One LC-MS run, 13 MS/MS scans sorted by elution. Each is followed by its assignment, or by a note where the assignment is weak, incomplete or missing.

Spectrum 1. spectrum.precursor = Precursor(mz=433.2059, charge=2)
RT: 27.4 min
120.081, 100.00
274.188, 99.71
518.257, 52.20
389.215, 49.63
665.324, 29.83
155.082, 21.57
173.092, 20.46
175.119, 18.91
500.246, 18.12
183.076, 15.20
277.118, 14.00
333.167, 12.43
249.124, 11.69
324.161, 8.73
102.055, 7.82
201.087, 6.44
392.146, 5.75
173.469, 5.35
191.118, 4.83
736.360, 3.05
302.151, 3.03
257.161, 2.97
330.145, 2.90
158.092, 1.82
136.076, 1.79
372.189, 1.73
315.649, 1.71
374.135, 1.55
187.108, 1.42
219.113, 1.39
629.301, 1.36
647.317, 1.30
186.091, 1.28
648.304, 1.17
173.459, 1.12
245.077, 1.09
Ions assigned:
y1 175.119
y2 274.188
y3 389.215
y4 518.257
y5 665.324
y5²⁺ 333.167
y6 736.360
b2 201.087
y1-NH3 158.092
y2-NH3 257.161
y3-NH3 372.189
y4-H2O 500.246
y5-H2O 647.317
y5-NH3 648.304
y5-H2O²⁺ 324.161
b2-H2O 183.076
b3-H2O 330.145
a1 102.055
a2 173.092
int. AF-CO 191.118
int. AF 219.113
int. ED 245.077
int. FE-CO 249.124
int. FE 277.118
int. FED-H2O 374.135
int. FED 392.146
immonium F 120.081
Proposed sequence: EAFEDVR - firm, 99%

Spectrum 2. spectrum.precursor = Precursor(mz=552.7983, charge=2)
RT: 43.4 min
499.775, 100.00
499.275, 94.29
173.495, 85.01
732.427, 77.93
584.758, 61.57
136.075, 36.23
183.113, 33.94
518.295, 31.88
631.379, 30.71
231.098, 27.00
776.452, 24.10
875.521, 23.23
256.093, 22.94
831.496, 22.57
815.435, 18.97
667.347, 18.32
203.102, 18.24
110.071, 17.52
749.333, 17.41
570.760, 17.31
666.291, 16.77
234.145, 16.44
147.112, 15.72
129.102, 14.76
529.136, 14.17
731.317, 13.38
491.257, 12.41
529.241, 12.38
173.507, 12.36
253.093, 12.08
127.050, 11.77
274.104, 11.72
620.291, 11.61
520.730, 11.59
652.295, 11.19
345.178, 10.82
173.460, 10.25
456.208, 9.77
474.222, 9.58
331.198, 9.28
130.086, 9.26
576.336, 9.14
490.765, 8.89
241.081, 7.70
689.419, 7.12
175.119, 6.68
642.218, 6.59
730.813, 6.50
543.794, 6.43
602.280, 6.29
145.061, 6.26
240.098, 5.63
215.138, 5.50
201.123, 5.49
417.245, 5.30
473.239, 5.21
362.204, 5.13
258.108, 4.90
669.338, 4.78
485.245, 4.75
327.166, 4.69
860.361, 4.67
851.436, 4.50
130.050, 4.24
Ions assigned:
y1 175.119
y3 417.245
y4 518.295
y5 631.379
y6 732.427
y7 831.496
b2 145.061
b3 274.104
b5 474.222
b2-H2O 127.050
b3-H2O 256.093
b5-H2O 456.208
precursor-H2O²⁺ 543.794
Proposed sequence: GSEVTITIER - firm, 99%
Likely also present: HDC[+58.0055]DLLREQYEEEQESK (4+), giving y1 147.112, y2 234.145, b2 253.093, b4 529.136, y5 620.291, b5 642.218, y6 749.333

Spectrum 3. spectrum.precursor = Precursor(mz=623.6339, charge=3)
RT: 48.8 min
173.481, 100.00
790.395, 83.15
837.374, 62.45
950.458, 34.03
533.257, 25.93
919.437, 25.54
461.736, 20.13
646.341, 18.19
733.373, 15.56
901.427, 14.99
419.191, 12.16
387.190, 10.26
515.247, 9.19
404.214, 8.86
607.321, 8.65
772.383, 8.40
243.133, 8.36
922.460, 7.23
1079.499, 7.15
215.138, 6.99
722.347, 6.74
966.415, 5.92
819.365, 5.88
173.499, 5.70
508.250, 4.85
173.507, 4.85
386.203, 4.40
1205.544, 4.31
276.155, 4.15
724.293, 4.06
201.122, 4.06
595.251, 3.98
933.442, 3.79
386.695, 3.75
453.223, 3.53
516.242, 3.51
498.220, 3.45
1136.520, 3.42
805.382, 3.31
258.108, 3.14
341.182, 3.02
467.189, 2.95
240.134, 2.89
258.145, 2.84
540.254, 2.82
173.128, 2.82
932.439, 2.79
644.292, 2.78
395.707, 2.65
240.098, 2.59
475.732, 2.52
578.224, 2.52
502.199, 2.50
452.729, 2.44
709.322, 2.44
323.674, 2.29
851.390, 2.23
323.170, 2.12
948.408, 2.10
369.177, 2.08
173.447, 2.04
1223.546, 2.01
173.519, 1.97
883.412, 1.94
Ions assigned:
y2 276.155
y3 404.214
y4 533.257
y5 646.341
y5²⁺ 323.674
y6 733.373
y7 790.395
y8 919.437
b2 243.133
b4 508.250
b5 607.321
b6 722.347
b7 837.374
b7²⁺ 419.191
b8 950.458
b8²⁺ 475.732
b9 1079.499
b9²⁺ 540.254
b10 1136.520
b11 1223.546
y2-H2O 258.145
y3-H2O 386.203
y3-NH3 387.190
y4-H2O 515.247
y7-H2O 772.383
y7-H2O²⁺ 386.695
y8-H2O 901.427
b7-H2O 819.365
b8-H2O 932.439
b11-H2O 1205.544
a2 215.138
a8 922.460
int. SL-CO 173.128
int. SL 201.122
int. EQ-H2O 240.098
int. EQ 258.108
int. HVDD 467.189
Proposed sequence: LEQHVDDLEGSLEQEK - firm, 99%

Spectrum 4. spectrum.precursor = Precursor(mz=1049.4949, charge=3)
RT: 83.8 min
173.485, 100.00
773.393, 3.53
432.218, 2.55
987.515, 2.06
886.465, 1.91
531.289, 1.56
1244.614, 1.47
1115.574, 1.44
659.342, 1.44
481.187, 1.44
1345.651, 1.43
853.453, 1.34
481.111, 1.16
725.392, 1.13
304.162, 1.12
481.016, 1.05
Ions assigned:
y2 304.162
y3 432.218
y4 531.289
y5 659.342
y6 773.393
y7 886.465
y8 987.515
y9 1115.574
y10 1244.614
y11 1345.651
Proposed sequence: AQGAAQGAIQEAM[+15.9949]VDTQDTEQTLNQVQER - good, 90%

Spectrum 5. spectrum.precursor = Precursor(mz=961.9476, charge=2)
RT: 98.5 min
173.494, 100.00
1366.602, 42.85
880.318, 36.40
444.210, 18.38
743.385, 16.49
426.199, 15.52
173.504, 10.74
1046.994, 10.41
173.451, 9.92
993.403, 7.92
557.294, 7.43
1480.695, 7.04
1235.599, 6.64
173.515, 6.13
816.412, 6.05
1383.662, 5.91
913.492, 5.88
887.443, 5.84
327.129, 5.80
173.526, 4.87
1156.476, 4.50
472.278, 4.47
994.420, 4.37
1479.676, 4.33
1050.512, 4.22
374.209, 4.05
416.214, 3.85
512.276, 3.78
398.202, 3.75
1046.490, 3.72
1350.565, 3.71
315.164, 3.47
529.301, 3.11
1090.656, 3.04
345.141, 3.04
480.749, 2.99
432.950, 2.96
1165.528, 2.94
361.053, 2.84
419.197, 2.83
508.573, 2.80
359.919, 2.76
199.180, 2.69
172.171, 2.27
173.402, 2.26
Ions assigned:
y7 880.318
y8 993.403
y9 1156.476
y11 1366.602
y12 1479.676
b4 345.141
b5 444.210
b6 557.294
b4-H2O 327.129
b5-H2O 426.199
a5 416.214
a6 529.301
int. PLY 374.209
Proposed sequence: AGDTVIPLYIPQC[+58.0055]GEC[+58.0055]K - good, 90%
Likely also present: LLSNLFANYAGADTPVEK (2+), giving y4 472.278, y8 816.412, y9 887.443, y10 1050.512, y12 1235.599

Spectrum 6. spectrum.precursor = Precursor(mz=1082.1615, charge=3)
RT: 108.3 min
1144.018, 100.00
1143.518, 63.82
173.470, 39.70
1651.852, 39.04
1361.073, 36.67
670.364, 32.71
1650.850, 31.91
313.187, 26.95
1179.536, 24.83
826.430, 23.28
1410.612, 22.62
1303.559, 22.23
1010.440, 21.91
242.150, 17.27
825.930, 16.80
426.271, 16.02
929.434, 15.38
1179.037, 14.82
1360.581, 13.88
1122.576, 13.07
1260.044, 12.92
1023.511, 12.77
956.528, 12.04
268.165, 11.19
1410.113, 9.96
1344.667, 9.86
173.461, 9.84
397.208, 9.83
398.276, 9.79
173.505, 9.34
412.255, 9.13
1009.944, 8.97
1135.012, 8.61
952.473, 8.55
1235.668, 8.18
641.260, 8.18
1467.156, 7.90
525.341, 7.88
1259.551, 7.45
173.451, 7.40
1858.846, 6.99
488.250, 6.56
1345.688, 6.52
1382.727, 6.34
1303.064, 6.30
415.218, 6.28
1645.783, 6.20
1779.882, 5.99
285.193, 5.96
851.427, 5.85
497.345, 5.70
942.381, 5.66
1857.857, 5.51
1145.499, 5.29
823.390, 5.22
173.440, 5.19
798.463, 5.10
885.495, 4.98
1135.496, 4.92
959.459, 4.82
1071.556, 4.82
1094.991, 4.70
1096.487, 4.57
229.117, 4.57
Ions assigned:
y6 670.364
y7 798.463
y8 885.495
y9 956.528
y10 1071.556
y12 1344.667
y14 1645.783
y14²⁺ 823.390
y16 1857.857
y16²⁺ 929.434
y17²⁺ 1009.944
y19²⁺ 1094.991
y20²⁺ 1143.518
y21²⁺ 1179.037
y22²⁺ 1259.551
y23²⁺ 1303.064
y24²⁺ 1360.581
y25²⁺ 1410.113
b3 242.150
b4 313.187
b5 426.271
b6 525.341
b10 959.459
y20-NH3²⁺ 1135.012
a4 285.193
a5 398.276
a6 497.345
int. PGL 268.165
int. SKPV 412.255
int. LVDS 415.218
int. PGLC[+58.0055]PD 641.260
y20²⁺ M+1 1144.018
y21²⁺ M+1 1179.536
y22²⁺ M+1 1260.044
y24²⁺ M+1 1361.073
y25²⁺ M+1 1410.612
y16 M+1 1858.846
Proposed sequence: ALGALVDSC[+58.0055]APGLC[+58.0055]PDWDSWDASKPVNNAR - firm, 99%
Likely also present: VSVVEPGNFIVATSLYSPER (2+), giving y4 488.250, y7 851.427, y8 952.473, y9 1023.511, y10 1122.576, y11 1235.668, y12 1382.727, y15 1650.850

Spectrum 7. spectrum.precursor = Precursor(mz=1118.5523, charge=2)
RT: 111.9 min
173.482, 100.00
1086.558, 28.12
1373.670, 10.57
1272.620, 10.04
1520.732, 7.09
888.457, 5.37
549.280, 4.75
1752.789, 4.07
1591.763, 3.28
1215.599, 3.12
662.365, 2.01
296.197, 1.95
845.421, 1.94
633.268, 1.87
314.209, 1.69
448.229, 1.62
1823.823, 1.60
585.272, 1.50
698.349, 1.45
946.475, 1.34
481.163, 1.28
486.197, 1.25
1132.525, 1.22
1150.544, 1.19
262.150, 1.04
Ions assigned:
y2 262.150
y3 448.229
y4 549.280
y5 662.365
y7 888.457
y9 1086.558
y10 1215.599
y11 1272.620
y12 1373.670
y13 1520.732
y14 1591.763
y15 1752.789
y16 1823.823
b3 314.209
b11 1150.544
b3-H2O 296.197
b7-H2O 698.349
b8-H2O 845.421
b9-H2O 946.475
b11-H2O 1132.525
Proposed sequence: VLTVAC[+58.0055]AFTGEPTPEITWSR - firm, 99%

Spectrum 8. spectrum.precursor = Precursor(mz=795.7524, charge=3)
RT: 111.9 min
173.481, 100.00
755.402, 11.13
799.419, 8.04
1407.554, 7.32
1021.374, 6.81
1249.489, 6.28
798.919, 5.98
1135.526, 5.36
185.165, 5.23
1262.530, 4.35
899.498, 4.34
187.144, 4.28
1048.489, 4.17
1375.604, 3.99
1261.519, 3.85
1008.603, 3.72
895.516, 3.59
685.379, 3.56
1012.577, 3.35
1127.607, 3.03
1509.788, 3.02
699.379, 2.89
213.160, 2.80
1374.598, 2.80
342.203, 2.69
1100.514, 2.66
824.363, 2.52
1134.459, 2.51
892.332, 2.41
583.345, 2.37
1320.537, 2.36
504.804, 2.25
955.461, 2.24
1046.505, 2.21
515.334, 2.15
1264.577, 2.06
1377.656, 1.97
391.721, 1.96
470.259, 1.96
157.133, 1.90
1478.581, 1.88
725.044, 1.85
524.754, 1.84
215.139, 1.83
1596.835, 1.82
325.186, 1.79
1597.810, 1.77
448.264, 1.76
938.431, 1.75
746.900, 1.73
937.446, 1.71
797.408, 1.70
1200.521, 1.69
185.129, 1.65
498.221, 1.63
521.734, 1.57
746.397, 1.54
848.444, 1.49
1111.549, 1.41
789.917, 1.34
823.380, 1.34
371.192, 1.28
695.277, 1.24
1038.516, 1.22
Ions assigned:
y8 1048.489
y8²⁺ 524.754
y9 1135.526
y10 1264.577
y11 1377.656
b6 685.379
b7²⁺ 391.721
b8 895.516
b8²⁺ 448.264
b9 1008.603
b9²⁺ 504.804
Proposed sequence: RPAFVNPLILESPEEEELFR - good, 90%

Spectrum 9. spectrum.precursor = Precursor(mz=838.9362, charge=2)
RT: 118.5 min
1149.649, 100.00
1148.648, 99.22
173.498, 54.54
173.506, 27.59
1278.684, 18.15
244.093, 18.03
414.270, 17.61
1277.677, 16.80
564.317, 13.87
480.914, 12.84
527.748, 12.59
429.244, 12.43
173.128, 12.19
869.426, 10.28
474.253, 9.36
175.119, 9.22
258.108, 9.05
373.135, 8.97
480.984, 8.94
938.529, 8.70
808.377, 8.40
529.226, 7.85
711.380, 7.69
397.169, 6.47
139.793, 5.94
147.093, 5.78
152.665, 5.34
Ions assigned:
y1 175.119
y4 564.317
y5 711.380
y9 1148.648
y10 1277.677
b5 529.226
int. DQE 373.135
y9 M+1 1149.649
y10 M+1 1278.684
Proposed sequence: GVDQEPLNLFFIER - good, 90%

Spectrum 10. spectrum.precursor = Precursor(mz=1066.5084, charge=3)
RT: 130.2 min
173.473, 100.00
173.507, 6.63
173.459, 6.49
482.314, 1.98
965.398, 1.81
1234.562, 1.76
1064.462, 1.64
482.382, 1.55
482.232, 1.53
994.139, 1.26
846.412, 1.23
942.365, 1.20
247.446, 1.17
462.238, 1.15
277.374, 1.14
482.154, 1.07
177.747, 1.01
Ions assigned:
y4 462.238
y9 965.398
y10 1064.462
y12 1234.562
y17²⁺ 846.412
Proposed sequence: WLSAASTFPVYDPASGAELGLVADC[+58.0055]GVSEAR - tentative, 60%

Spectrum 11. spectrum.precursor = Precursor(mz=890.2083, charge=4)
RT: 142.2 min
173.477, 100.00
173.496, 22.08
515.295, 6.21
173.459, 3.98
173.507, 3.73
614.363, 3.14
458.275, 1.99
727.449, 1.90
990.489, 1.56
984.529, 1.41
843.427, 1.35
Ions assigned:
y4 458.275
y5 515.295
y6 614.363
y7 727.449
y9 984.529
b8 843.427
b9 990.489
Proposed sequence: GQLTTDQVFPYPSVLNEDQTQVLQELVGPVSR - tentative, 60%

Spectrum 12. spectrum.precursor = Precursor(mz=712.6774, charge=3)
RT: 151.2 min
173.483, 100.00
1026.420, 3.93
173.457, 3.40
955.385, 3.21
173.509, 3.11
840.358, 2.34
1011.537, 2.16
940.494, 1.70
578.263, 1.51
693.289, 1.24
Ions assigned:
y4 578.263
y5 693.289
y6 840.358
y7 955.385
y8 1026.420
b8 940.494
b9 1011.537
Proposed sequence: ILLDQVEEAVADFDEC[+58.0055]IR - good, 90%

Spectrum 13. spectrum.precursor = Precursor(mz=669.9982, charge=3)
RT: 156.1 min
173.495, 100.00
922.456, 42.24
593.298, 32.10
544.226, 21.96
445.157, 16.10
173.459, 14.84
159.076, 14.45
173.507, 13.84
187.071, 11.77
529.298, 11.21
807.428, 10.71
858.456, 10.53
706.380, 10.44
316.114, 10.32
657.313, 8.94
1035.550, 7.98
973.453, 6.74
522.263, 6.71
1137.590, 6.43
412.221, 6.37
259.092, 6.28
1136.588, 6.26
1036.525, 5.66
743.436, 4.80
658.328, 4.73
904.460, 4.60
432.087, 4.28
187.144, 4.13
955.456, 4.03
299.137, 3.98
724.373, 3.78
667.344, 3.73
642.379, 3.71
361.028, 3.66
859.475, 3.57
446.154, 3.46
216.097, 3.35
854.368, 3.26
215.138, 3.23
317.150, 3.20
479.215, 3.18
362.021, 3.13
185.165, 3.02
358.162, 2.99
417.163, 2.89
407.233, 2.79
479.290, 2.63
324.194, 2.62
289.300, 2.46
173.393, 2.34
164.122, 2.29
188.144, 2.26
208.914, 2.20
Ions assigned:
y3 407.233
y4 522.263
y5 593.298
y6 706.380
y7 807.428
y8 922.456
y9 1035.550
y10 1136.588
b2 187.071
b3 316.114
b4 445.157
b5 544.226
b6 657.313
b9 973.453
y5-CH4SO 529.298
y6-CH4SO 642.379
y7-CH4SO 743.436
y8-CH4SO 858.456
y12-H2O²⁺ 667.344
y13-NH3²⁺ 724.373
a2 159.076
a4 417.163
int. TI-CO 187.144
int. TI 215.138
int. SQ 216.097
int. EE 259.092
int. EEV 358.162
y10 M+1 1137.590
Proposed sequence: DAEEVISQTIDTIADM[+15.9949]IK - firm, 99%

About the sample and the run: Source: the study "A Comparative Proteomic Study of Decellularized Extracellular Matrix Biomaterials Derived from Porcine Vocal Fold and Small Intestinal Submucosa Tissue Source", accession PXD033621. Origin (species): Sus scrofa. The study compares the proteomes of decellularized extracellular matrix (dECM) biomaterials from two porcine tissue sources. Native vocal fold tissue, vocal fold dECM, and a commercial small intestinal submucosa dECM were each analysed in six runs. Sample conditions: material: vocal fold; treatment: native (not decellularized). Digestion was done with trypsin. Instrument used: Orbitrap Fusion.